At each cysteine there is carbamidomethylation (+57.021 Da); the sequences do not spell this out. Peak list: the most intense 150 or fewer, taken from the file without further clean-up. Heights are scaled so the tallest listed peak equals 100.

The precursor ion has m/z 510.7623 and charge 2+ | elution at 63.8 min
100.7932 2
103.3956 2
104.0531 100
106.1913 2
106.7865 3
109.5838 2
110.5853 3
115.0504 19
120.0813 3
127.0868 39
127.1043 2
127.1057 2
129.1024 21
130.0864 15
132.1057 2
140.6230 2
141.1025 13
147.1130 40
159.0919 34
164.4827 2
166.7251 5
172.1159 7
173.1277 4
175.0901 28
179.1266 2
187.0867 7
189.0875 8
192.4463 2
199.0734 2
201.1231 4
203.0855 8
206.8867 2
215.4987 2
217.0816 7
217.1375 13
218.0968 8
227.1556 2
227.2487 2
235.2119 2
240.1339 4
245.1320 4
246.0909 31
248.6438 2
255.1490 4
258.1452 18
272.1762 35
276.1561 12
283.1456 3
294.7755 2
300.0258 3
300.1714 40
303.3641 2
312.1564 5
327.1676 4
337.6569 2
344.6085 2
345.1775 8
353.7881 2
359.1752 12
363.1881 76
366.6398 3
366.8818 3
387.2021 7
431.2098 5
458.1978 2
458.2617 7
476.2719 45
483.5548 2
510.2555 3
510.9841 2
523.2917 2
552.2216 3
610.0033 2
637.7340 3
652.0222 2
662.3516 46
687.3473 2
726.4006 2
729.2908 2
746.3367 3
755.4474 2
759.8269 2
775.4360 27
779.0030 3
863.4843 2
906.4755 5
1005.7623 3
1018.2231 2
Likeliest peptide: [Carbamyl]-AMLWLSEK
Match confidence: firm, 99%
Calculated mass: 1019.5110 Da
Error: -0.9 ppm
Matched intensity: 73%
Backbone bonds with an ion: 7 of 7
Protein match: ATP-dependent 6-phosphofructokinase, liver type (PFKL, P17858)
Species: Homo sapiens
Observed mass: 1019.510 Da
Residues the ladder does not order: none
Labelled peaks: 147.1130 y1; 276.1561 y2; 363.1881 y3; 476.2719 y4; 662.3516 y5; 775.4360 y6; 906.4755 y7; 115.0504 b1; 246.0909 b2; 359.1752 b3; 129.1024 y1-H2O; 130.0864 y1-NH3; 258.1452 y2-H2O; 345.1775 y3-H2O; 458.2617 y4-H2O; 218.0968 a2; 173.1277 LS-CO internal; 189.0875 SE-CO internal; 199.0734 SE-H2O internal; 201.1231 LS internal; 217.0816 SE internal; 217.1375 ML-CO internal; 245.1320 ML internal; 272.1762 LW-CO internal; 300.1714 LW internal; 387.2021 WLS internal; 431.2098 MLW internal; 104.0531 Imm-M; 159.0919 Imm-W

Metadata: Sample source (organism): Homo sapiens. Conditions of this sample: clinical group: histologically normal; time: adult; material: CD4+ T cells; extract: basic reversed-phase peptide fractionation; method: basic reversed-phase fractionation, LTQ Orbitrap Velos; fraction: 16. Enzyme used for proteolysis: trypsin. Which fragmentation method? HCD.